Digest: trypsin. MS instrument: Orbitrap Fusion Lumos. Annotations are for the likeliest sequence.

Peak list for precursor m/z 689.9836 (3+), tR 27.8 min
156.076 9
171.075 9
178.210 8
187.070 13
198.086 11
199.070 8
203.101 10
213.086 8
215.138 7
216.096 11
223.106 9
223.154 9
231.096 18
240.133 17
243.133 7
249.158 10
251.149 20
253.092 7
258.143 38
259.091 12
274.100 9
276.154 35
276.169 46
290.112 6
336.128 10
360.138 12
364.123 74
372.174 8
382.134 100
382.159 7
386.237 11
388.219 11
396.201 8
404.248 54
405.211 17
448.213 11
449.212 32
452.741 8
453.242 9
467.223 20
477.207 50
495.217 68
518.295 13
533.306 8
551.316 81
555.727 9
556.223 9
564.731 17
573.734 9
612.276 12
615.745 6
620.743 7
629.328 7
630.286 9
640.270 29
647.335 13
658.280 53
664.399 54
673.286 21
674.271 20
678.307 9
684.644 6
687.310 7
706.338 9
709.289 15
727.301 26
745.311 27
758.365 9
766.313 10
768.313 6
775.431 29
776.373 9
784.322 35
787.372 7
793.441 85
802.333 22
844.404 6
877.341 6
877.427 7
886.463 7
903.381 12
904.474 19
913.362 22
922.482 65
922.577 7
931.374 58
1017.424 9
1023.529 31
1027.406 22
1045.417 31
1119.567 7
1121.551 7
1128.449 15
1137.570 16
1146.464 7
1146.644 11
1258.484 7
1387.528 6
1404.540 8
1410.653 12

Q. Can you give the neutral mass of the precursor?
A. 2066.929 Da, from (m/z − 1.00728) × 3.

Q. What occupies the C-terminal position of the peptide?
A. Lysine, written K.

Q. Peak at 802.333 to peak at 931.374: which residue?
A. Spacing 129.041 -> glutamate (E), residue mass 129.043.

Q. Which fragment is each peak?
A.
mz,ion
187.070,internal GE
198.086,internal NT-H2O
203.101,internal TE-CO
213.086,internal TE-H2O
215.138,internal EI-CO
216.096,internal NT
223.154,internal HL-CO
231.096,internal TE
243.133,internal EI
251.149,internal HL
253.092,internal DH
258.143,y2-H2O
259.091,internal EE
274.100,internal SGE
276.154,y2
276.169,internal FK
360.138,internal TEE
364.123,b3-H2O
372.174,internal EEI
382.134,b3
386.237,y3-H2O
388.219,y6-H2O^2
404.248,y3
405.211,internal FKE
452.741,y7-H2O^2
453.242,y7-H2O^2 isotope
467.223,a4
477.207,b4-H2O
495.217,b4
518.295,internal EIFK
533.306,y4-H2O
551.316,y4
564.731,b10-H2O^2
573.734,b10^2
630.286,a5
640.270,b5-H2O
658.280,b5
664.399,y5
727.301,b6-H2O
745.311,b6
775.431,y6-H2O
784.322,b7-H2O
787.372,y13^2
793.441,y6
802.333,b7
903.381,a8
904.474,y7-H2O
913.362,b8-H2O
922.482,y7
931.374,b8
1017.424,a9
1023.529,y8
1027.406,b9-H2O
1045.417,b9
1119.567,y9-H2O
1128.449,b10-H2O
1137.570,y9
1146.464,b10
1258.484,b11-NH3
1387.528,b12-NH3
1404.540,b12

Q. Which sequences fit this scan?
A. EDHLYSGENTEEIFKEK (near certain)

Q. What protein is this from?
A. Histidine ammonia-lyase (Fjoh_1109, A5FKY3), residues 267 to 283.

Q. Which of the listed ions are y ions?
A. y2, y3, y4, y5, y6, y7, y8, y9 and y13.

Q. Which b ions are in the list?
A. b3, b4, b5, b6, b7, b8, b9, b10 and b12.